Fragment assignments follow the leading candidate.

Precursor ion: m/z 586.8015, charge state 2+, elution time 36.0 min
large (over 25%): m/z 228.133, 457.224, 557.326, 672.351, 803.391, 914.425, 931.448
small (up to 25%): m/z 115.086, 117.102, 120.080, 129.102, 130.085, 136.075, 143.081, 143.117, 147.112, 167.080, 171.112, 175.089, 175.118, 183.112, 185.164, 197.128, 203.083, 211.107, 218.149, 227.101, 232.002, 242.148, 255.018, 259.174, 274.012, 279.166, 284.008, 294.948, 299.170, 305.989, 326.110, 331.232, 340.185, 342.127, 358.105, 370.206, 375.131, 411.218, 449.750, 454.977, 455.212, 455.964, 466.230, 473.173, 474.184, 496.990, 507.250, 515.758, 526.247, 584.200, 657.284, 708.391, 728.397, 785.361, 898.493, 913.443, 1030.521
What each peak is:
mz,ion
147.112,y1
218.149,y2
331.232,y3
557.326,y5
279.166,y5^2
672.351,y6
803.391,y7
931.448,y8
466.230,y8^2
1030.521,y9
515.758,y9^2
143.081,b2
242.148,b3
370.206,b4
129.102,y1-H2O
130.085,y1-NH3
913.443,y8-H2O
914.425,y8-NH3
457.224,y8-H2O^2
507.250,y9-NH3^2
115.086,a2
143.117,int. AV-CO
171.112,int. AV
227.101,int. PE
228.133,int. VQ
299.170,int. AVQ
340.185,int. PEL
342.127,int. DPE
375.131,int. QMD
411.218,int. PELA
455.212,int. DPEL
Best match: AAVQMDPELAK - 99%
Chemical formula: C50H85N13O17S; Explained intensity: 74%; Cleavages seen: 8 of 10; Source protein: Protein AAR2 homolog (AAR2, Q9Y312); Position in protein: 2-12; Taxon: Homo sapiens

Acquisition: Sample origin: Homo sapiens. Enzymatic digestion was performed using trypsin. Fragmented by HCD.